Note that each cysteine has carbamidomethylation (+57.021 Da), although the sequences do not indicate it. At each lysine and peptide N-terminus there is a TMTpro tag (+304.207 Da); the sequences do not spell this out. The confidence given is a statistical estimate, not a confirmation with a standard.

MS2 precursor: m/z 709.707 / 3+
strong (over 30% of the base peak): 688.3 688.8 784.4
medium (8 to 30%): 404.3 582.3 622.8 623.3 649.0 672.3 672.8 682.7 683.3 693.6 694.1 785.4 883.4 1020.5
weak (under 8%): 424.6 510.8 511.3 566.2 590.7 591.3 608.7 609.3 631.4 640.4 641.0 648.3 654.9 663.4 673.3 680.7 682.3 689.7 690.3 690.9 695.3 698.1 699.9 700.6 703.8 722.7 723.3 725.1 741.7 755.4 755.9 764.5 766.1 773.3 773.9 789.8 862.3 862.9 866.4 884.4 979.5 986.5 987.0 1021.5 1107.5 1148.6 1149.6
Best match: VPM[Oxidation]MSLQHVTTPYFR
Match confidence: 80%
Other candidates: VPMM[Oxidation]SLQHVTTPYFR, 20%
These differ only in where the modification sits.
Observed mass: 2126.099 Da
Marked peaks (first sequence):
404.3 b1
510.8 y8^2+
582.3 y4
623.3 b8^2+
648.3 b3
672.3 b9^2+
683.3 y5
784.4 y6
785.4 y6 13C
866.4 b5
883.4 y7
884.4 y7 13C
979.5 b6
1020.5 y8
1021.5 y8 13C
1107.5 b7
1148.6 y9

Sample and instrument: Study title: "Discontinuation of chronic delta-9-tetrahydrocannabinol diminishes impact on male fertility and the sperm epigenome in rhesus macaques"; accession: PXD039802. The sample derives from Macaca mulatta. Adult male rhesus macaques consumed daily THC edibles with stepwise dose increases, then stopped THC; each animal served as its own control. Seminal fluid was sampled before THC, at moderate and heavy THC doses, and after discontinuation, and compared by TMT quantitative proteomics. Conditions of this sample: run type: fraction series; material: seminal fluid; mixed conditions: pre-THC, moderate THC, heavy THC and post-discontinuation samples plus pooled reference. Protein cleavage by trypsin. Instrument for these spectra: Orbitrap Fusion. Fragment tolerance: 0.5 m/z.